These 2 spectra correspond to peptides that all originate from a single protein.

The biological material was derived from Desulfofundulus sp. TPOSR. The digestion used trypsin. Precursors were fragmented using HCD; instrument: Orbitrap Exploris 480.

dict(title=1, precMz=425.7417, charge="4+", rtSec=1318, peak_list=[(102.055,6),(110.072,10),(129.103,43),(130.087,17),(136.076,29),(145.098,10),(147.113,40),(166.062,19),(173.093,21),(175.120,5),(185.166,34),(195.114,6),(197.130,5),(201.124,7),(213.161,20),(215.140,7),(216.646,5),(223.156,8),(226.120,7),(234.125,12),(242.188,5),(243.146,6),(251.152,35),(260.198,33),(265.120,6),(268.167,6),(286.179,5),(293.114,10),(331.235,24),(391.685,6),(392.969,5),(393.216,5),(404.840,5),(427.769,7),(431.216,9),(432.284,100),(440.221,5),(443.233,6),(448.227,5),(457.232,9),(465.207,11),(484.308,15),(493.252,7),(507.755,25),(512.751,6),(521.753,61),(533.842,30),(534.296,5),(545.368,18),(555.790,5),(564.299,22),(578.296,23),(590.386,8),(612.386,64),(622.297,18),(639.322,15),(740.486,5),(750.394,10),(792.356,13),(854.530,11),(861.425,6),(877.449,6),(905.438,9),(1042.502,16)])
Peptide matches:
#1 IHGGQEKYEIITALK - firm
Peaks accounted for: imm E 102.055 | imm H 110.072 | y(1)-H2O 129.103 | y(1)-NH3 130.087 | imm Y 136.076 | TA-CO internal 145.098 | y(1) 147.113 | TA internal 173.093 | IT-H2O internal 197.130 | IT internal 215.140 | y(4)++ 216.646 | a(2) 223.156 | y(2)-H2O 242.188 | b(2) 251.152 | y(2) 260.198 | YE-CO internal 265.120 | ITA-H2O internal 268.167 | ITA internal 286.179 | YE internal 293.114 | y(3) 331.235 | y(4) 432.284 | b(8)-H2O++ 448.227 | b(8)++ 457.232 | b(5) 493.252 | b(9)-H2O++ 512.751 | b(9)++ 521.753 | KYEI internal 534.296 | y(5) 545.368 | b(10)++ 578.296 | b(6) 622.297 | b(7) 750.394 | b(9) 1042.502

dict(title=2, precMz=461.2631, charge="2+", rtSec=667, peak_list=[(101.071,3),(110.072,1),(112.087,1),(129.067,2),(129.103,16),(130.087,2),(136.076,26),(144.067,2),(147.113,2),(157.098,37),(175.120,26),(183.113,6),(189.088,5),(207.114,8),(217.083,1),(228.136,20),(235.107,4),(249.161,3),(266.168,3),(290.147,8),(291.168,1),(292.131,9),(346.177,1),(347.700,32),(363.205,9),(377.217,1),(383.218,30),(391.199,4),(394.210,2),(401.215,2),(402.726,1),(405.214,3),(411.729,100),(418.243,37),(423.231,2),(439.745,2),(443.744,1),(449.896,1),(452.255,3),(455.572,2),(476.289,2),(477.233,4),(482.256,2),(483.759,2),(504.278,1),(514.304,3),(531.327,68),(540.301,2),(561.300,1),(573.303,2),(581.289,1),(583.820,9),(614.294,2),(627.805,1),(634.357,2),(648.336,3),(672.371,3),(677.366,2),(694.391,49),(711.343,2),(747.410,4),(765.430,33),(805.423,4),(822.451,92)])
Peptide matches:
#1 VGAYLKDR - firm
Peaks accounted for: GA-CO internal 101.071 | imm R-NH3 112.087 | GA internal 129.067 | a(2) 129.103 | imm Y 136.076 | b(2) 157.098 | y(1) 175.120 | AY-CO internal 207.114 | b(3) 228.136 | AY internal 235.107 | y(4)++ 266.168 | y(2) 290.147 | GAY internal 292.131 | y(5)++ 347.700 | a(4) 363.205 | y(6)++ 383.218 | b(4) 391.199 | y(3)-NH3 401.215 | y(7)-H2O++ 402.726 | GAYL internal 405.214 | y(7)++ 411.729 | y(3) 418.243 | p-H2O++ 452.255 | a(5) 476.289 | b(5) 504.278 | y(4)-NH3 514.304 | y(4) 531.327 | y(5)-NH3 677.366 | y(5) 694.391 | b(7) 747.410 | y(6) 765.430 | y(7)-NH3 805.423 | y(7) 822.451
Looks chimeric with: DTSLRVPHGESGK (3+), giving y(1) 147.113 | b(2) 217.083 | y(3) 291.168 | y(5) 477.233 | b(5) 573.303 | y(6) 614.294 | b(6) 672.371 | y(7) 711.343

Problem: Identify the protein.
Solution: Acetylornithine aminotransferase (argD, A0A1M6J1T1, Desulfofundulus thermosubterraneus).

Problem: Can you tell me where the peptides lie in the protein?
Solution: IHGGQEKYEIITALK (122-136), VGAYLKDR (311-318).

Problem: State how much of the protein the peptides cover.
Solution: The peptides include 23 of the 398 residues of the protein (6%).